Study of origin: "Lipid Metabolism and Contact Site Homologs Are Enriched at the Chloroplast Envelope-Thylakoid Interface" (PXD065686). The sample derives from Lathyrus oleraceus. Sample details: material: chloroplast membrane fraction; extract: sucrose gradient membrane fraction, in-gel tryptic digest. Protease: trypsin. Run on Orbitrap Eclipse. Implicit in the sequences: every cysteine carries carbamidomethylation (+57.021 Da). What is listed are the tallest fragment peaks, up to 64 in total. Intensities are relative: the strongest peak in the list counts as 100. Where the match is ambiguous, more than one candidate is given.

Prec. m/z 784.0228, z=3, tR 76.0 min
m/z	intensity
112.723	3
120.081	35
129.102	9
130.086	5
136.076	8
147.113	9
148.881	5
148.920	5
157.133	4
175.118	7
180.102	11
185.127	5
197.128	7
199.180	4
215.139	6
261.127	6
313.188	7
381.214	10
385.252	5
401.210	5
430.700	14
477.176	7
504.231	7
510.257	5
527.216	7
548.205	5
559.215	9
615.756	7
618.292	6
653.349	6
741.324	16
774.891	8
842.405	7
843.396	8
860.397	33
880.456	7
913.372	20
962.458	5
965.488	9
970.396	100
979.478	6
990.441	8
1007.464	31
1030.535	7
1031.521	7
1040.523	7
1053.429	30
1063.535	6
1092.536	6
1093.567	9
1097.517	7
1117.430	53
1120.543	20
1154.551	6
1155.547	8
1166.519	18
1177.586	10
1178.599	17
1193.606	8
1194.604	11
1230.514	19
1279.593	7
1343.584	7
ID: LAQASM(ox)GNAFLLM(ox)GGDCAESFK, confident
Formula: C99H156N26O34S3
Monoisotopic mass: 2349.0439 Da
Intensity explained: 64%
Bond coverage: 13 of 21
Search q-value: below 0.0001
From protein: Phospho-2-dehydro-3-deoxyheptonate aldolase (KIW84_015708, A0A9D5BRX0)
Protein positions: 99-120
Precursor neutral mass: 2349.047 Da
Order taken from the database: L1-A2, A4-M6, G7-A9, G15-D16, C17-A18, S20-F21
Peak annotations: {"147.11": "y1", "381.21": "y3", "510.26": "y4", "741.32": "y6", "913.37": "y8", "970.40": "y9", "1117.43": "y10", "559.22": "y10^2+", "1230.51": "y11", "615.76": "y11^2+", "185.13": "b2", "313.19": "b3", "618.29": "b6", "860.40": "b9", "1007.46": "b10", "1120.54": "b11", "129.10": "y1-H2O", "130.09": "y1-NH3", "1053.43": "y10-CH4SO", "527.22": "y10-CH4SO^2+", "1166.52": "y11-CH4SO", "1279.59": "y12-CH4SO", "990.44": "b10-NH3", "157.13": "a2", "261.13": "int LM(ox)", "120.08": "imm(F)"}